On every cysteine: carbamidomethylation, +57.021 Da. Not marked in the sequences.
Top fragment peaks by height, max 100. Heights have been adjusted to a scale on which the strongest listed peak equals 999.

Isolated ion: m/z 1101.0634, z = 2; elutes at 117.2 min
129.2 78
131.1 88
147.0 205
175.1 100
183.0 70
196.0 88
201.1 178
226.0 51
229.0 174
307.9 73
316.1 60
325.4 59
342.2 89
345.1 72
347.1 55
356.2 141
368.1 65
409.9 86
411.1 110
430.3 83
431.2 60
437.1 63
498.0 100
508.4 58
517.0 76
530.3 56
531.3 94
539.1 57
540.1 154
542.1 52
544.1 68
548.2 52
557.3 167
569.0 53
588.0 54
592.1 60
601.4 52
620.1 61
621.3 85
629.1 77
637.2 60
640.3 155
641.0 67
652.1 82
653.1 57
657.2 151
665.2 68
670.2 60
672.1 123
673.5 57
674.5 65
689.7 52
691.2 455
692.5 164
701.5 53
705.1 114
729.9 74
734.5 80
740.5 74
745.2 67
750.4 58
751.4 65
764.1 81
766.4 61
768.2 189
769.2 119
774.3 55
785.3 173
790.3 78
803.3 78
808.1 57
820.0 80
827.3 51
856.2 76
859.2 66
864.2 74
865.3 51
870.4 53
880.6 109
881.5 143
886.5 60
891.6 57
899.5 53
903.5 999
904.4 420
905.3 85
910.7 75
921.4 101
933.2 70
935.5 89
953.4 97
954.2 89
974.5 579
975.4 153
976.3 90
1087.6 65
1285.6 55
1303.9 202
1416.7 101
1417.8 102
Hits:
* LDLSNNQISELAPDAFQGLR (0.99)
Modifications: none | Monoisotopic mass: 2200.1124 Da | Error: -0.1 ppm | Explained intensity: 45% | Source protein: Slit homolog 2 protein (Slit2, Q9R1B9) | Order not shown by the fragments: L1-D2, S4-N6, I8-E10, P13-D14, F16-Q17, G18-L19
Identified fragments: 175.1 is y1; 201.1 is a2; 229.0 is b2; 342.2 is b3; 345.1 is y3; 411.1 is b4-18; 620.1 is y5; 640.3 is b6-17; 657.2 is b6; 691.2 is y6; 768.2 is b7-17; 769.2 is b7-17 13C; 785.3 is b7; 870.4 is a8; 881.5 is b8-17; 903.5 is y8; 904.4 is y8 13C; 921.4 is y17-18^2; 974.5 is y9; 975.4 is y9 13C; 1087.6 is y10; 1285.6 is y12-18; 1416.7 is y13; 1417.8 is y13 13C

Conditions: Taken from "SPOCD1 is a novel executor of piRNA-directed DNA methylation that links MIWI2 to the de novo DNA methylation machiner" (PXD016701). Organism of origin: Mus musculus. Conditions of this sample: material: foetal testis; time: embryonic day 16.5; genotype: wild type; treatment: benzonase; extract: anti-HA immunoprecipitation. Proteins were digested with trypsin. MS/MS on Orbitrap Fusion Lumos, fragmentation by HCD. Expect fragment mass errors of up to 0.5 m/z.